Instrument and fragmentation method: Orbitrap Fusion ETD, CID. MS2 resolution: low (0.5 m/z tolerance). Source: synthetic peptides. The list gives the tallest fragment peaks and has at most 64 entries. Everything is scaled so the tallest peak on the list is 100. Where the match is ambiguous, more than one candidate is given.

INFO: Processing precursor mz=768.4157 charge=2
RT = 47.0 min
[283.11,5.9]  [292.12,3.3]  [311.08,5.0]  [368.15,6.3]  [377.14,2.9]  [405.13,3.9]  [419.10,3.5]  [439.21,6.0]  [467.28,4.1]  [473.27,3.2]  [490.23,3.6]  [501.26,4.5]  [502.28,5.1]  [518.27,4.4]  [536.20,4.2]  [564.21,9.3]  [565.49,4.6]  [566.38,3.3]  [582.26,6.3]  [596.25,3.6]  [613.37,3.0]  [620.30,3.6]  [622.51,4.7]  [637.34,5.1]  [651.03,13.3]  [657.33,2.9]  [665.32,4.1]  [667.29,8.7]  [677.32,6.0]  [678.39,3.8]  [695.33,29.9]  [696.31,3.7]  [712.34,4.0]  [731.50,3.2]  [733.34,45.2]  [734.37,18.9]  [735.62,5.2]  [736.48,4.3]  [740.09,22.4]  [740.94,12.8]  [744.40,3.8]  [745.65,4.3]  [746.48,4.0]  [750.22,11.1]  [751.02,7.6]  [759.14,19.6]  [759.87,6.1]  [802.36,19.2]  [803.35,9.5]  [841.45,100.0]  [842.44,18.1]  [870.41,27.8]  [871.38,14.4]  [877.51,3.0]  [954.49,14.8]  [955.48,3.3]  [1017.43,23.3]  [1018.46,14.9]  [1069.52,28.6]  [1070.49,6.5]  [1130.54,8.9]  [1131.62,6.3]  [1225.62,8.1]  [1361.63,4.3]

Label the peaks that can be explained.
y6 at 657.33, y7 +S at 744.40, y8 +P at 841.45, y9 +L at 954.49, y10 +D at 1069.52, y12 +GV at 1225.62, y12++ at 613.37, b2 +YF at 311.08, b3 +G at 368.15, b4 +V at 467.28, b6 +DL at 695.33, b13 at 1361.63, b5-H2O at 564.21, b6-H2O at 677.32, a2 at 283.11, a4 at 439.21, a6 at 667.29, parent-H2O++ at 759.14, b6 13C at 696.31, y8 13C at 842.44, y9 13C at 955.48, y10 13C at 1070.49

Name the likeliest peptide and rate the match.
YFGVDLPSGNLVVR (prob. 0.99)

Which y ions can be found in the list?
y6, y7, y8, y9, y10 and y12.

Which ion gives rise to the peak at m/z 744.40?
m/z 744.40 is y7: the last 7 residues (SGNLVVR), charge 1+.

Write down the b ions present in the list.
b2, b3, b4, b6 and b13.

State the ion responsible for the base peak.
m/z 841.45 is labelled y8, which refers to the last 8 residues (PSGNLVVR), charge 1+.